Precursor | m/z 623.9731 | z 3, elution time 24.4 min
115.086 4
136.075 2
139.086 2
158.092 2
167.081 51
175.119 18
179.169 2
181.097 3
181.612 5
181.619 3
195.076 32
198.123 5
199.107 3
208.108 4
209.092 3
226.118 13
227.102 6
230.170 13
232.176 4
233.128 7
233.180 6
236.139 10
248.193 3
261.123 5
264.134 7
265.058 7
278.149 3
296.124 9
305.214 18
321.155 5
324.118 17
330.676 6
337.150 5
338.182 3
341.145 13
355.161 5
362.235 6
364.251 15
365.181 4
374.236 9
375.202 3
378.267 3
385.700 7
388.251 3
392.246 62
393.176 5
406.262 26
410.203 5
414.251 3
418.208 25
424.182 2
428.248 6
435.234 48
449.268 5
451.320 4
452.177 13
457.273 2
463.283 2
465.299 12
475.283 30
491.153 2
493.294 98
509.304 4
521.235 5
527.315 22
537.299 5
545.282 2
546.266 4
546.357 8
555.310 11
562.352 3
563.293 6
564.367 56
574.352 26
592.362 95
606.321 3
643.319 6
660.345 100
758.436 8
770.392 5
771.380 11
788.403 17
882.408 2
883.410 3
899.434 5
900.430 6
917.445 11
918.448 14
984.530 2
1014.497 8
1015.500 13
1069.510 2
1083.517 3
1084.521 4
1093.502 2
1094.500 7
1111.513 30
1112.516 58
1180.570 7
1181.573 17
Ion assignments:
y1 +R	175.119
y2 +Y	338.182
y3 +P	435.234
y4 +Q	563.293
y5 +P	660.345
y5(2+)	330.676
y6 +Q	788.403
y7 +E	917.445
y8 +P	1014.497
b1 +(+304.21)-T	406.262
b2 +S	493.294
b3 +V	592.362
y1-NH3	158.092
y2-NH3	321.155
y3-NH3	418.208
y4-H2O	545.282
y4-NH3	546.266
y5-NH3	643.319
y6-NH3	771.380
y7-H2O	899.434
y9-H3PO4	1083.517
y10-H3PO4	1180.570
b2-H2O	475.283
b3-H2O	574.352
b5-H3PO4	758.436
b7-H3PO4	984.530
a1	378.267
a2	465.299
a3	564.367
int(QP-CO)	198.123
int(PE-CO)	199.107
int(PE-H2O)	209.092
int(QP)	226.118
int(PE)	227.102
int(PY-CO)	233.128
int(PY)	261.123
int(PS(+79.97))	265.058
int(PEQ-H2O)	337.150
int(PEQ)	355.161
int(PS(+79.97)PE)	491.153
imm. Y	136.075
whole tag	305.214
Top hit: (+304.21)-TSVPS(+79.97)PEQPQPYR
How sure: 0.99
Chemical formula: C73[13C]7H126N19[15N]2O28P; Theoretical neutral mass: 1868.8994 Da; Error: -1.0 ppm; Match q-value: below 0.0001; Organism: Homo sapiens; Observed mass: 1868.897 Da; Residues the ladder does not order: P4-S5

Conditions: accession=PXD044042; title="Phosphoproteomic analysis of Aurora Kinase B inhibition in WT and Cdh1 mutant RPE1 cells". Sample organism: Homo sapiens. The study asks how inhibition of Aurora kinase B with barasertib changes protein phosphorylation in wild-type and Cdh1 mutant RPE1 cells. Conditions were multiplexed with TMT16 labelling, and phosphopeptides were enriched and analysed; both runs hold the pooled labelled mix. The proteins underwent trypsin digestion. Instrument = Orbitrap Eclipse; fragmentation = HCD.